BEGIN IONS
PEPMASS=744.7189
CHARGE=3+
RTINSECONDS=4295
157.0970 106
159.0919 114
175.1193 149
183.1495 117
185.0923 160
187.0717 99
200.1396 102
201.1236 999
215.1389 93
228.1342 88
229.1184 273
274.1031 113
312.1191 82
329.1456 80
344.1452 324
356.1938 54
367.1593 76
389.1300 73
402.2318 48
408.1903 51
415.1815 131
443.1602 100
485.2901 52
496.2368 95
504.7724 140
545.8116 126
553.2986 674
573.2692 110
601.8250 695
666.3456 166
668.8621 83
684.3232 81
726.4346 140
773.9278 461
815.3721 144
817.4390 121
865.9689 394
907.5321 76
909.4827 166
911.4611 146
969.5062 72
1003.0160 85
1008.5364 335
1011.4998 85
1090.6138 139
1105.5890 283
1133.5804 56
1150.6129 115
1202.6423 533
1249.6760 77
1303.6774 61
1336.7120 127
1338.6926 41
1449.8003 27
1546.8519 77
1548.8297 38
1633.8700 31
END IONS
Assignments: y4 at 496.2368 | y6 at 666.3456 | y8 at 907.5321 | y10 at 1150.6129 | y11 at 1249.6760 | y12 at 1336.7120 | y12++ at 668.8621 | y13 at 1449.8003 | y14 at 1546.8519 | y14++ at 773.9278 | y15 at 1633.8700 | y15++ at 817.4390 | y16++ at 865.9689 | y17++ at 909.4827 | b2 at 229.1184 | b3 at 344.1452 | b4 at 415.1815 | y10-NH3 at 1133.5804 | a2 at 201.1236 | SP-CO internal at 157.0970 | SP internal at 185.0923 | DA internal at 187.0717 | VQ-CO internal at 200.1396 | VQ internal at 228.1342 | DAS internal at 274.1031
Shortlist:
- DIDASPSPLSVQDLKGLGYEK (99%)
PTMs: none; Intensity explained: 47%; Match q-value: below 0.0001; Protein match: SURP and G-patch domain-containing protein 1 (Sugp1, Q8CH02); Location: 403-423; Taxon: Mus musculus; Measured neutral mass: 2231.135 Da

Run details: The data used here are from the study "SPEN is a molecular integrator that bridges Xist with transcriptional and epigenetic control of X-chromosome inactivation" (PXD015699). The origin of the sample is Mus musculus. Conditions of this sample: material: nuclear extract; extract: GFP-trap immunoprecipitate. The proteins had been digested by trypsin. Precursors were fragmented using HCD; instrument: Q Exactive HF-X.